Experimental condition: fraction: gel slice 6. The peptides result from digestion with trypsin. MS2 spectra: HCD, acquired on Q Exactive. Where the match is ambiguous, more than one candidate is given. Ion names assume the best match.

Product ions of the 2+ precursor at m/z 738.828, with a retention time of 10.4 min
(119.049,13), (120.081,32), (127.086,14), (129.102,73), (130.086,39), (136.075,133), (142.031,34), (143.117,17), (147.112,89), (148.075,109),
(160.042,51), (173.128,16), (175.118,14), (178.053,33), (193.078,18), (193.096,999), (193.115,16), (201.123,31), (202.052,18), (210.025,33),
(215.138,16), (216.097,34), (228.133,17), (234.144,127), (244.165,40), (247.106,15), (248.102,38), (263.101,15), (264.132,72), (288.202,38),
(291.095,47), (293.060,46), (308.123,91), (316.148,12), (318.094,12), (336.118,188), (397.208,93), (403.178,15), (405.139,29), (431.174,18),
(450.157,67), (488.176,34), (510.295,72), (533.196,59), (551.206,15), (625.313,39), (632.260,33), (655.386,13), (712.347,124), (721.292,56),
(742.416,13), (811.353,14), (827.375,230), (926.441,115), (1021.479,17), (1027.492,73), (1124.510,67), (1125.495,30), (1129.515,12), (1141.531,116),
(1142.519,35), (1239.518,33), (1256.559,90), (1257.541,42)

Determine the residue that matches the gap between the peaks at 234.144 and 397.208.
gap=163.064; residue=tyrosine (Y); residue mass=163.063

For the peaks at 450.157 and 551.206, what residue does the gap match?
A gap of 101.049 fits threonine (T), residue mass 101.048.

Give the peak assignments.
y1 147.112; y2 234.144; y3 397.208; y4 510.295; y5 625.313; y6 712.347; y7 827.375; y8 926.441; y9 1027.492; y10 1141.531; y11 1256.559; b2 336.118; b3 450.157; b4 551.206; y1-H2O 129.102; y1-NH3 130.086; y10-NH3 1124.510; b4-H2O 533.196; b5-H2O 632.260; a1 193.096; a2 308.123; int(TV-CO) 173.128; int(TV) 201.123; int(NT) 216.097; int(TVD) 316.148; int(DSD) 318.094; int(TVDS) 403.178; int(DSDL) 431.174; imm Y 136.075

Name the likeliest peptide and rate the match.
(cam)-YDNTVDSDLYSK (high)